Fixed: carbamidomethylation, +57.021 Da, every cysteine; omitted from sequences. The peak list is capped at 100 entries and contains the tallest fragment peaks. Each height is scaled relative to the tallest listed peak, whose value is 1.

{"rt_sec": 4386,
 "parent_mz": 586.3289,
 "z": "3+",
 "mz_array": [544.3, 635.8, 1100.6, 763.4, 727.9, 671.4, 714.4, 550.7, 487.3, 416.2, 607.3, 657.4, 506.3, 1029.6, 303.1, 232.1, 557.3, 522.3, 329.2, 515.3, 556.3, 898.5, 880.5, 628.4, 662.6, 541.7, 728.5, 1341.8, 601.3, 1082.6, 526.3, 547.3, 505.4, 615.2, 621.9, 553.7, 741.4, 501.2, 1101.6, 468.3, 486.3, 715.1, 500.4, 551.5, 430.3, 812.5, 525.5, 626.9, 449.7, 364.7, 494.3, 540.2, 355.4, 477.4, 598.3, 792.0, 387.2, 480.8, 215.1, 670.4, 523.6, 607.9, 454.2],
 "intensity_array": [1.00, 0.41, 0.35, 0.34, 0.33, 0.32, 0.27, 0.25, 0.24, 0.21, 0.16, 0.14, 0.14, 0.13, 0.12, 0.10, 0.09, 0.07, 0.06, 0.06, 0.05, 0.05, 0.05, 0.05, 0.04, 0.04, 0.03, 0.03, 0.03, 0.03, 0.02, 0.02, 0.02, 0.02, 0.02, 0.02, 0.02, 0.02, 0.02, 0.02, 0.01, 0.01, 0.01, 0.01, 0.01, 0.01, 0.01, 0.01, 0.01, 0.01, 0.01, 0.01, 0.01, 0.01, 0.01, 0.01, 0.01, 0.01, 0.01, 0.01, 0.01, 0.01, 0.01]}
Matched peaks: 232.1: y2 | 303.1: y3 | 329.2: y7++ | 416.2: y4 | 487.3: y5 | 506.3: b10-H2O++ | 515.3: b10++ | 522.3: y11++ | 526.3: y6-H2O | 541.7: b11-H2O++ | 544.3: y6 | 550.7: b11++ | 601.3: b6 | 607.3: b12++ | 635.8: b13++ | 657.4: y7 | 662.6: b14-H2O++ | 671.4: b14++ | 714.4: b7 | 727.9: b15++ | 763.4: b16++ | 880.5: b9-H2O | 898.5: b9 | 1029.6: b10 | 1082.6: b11-H2O | 1100.6: b11 | 1101.6: b11 isotope | 1341.8: b14
Potential peptides:
- VPSGLFIPSMAIGAIAGR (almost certain, 99%)
Calculated mass: 1755.9706 Da | Backbone bonds with an ion: 10 of 17 | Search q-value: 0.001 | Organism: Mus musculus | Residues whose order the peaks leave open: V1-F6, P8-S9, G17-R18

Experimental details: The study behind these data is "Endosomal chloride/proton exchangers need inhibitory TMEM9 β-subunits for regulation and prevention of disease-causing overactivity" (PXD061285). The sample was obtained from Mus musculus. Protein digestion was performed with trypsin. Run on LTQ Orbitrap Elite, fragmented with CID. Expect fragment mass errors of up to 0.5 m/z.